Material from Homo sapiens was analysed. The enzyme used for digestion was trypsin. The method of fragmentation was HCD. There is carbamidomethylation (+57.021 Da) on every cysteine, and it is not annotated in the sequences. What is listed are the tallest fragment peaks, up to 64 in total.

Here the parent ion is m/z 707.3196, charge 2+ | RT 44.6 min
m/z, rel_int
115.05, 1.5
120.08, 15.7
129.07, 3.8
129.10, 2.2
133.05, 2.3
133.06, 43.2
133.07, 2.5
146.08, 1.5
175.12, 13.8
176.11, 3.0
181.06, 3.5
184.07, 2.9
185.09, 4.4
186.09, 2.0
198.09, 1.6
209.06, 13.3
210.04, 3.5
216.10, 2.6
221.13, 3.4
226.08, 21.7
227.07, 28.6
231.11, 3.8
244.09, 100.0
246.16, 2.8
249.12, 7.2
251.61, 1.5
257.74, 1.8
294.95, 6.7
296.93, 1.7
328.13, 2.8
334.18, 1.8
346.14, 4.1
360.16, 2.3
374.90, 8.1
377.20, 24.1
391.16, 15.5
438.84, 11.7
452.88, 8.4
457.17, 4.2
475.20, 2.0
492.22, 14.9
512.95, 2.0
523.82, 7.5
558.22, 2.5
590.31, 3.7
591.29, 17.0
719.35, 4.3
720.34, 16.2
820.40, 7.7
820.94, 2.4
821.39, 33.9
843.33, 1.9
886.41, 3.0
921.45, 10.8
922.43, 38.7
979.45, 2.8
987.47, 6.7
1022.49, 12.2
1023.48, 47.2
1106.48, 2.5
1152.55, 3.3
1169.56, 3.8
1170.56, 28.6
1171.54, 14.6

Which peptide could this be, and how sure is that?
{"DQFTTTEVN(deam)MAR": "99%"}

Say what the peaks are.
120.08 → immonium F
175.12 → y1
216.10 → a2
221.13 → internal-FT-CO
226.08 → b2-H2O
227.07 → b2-NH3
231.11 → internal-FT-H2O
244.09 → b2
246.16 → y2
249.12 → internal-FT
377.20 → y3
391.16 → b3
475.20 → y4-NH3
492.22 → y4
591.29 → y5
720.34 → y6
821.39 → y7
1023.48 → y9
1170.56 → y10

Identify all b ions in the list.
b2 and b3.